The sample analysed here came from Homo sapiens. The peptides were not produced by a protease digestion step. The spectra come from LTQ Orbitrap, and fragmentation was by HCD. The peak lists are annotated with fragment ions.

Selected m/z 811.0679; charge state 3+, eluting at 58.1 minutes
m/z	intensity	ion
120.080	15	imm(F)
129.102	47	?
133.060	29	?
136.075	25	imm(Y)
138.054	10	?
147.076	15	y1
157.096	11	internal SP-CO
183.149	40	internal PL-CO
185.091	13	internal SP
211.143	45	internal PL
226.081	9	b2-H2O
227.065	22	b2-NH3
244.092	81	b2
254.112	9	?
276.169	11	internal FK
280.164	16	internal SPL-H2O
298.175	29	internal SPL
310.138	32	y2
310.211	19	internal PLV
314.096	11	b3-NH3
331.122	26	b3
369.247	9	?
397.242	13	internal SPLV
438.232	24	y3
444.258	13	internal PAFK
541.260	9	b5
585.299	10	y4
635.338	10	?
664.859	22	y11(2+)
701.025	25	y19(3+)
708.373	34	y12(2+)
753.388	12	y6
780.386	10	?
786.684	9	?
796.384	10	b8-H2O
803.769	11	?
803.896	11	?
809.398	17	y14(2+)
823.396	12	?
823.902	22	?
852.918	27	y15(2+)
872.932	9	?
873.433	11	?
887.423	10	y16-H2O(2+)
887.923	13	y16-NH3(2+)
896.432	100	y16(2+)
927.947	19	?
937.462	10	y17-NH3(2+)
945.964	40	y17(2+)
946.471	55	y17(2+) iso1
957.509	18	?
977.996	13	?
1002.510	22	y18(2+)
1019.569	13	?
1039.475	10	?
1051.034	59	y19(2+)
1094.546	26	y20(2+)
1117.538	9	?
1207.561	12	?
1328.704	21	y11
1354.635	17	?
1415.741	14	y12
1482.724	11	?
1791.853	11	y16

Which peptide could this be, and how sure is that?
DQSPLVSSSDSPPRPQPAFKYQ, probability 99%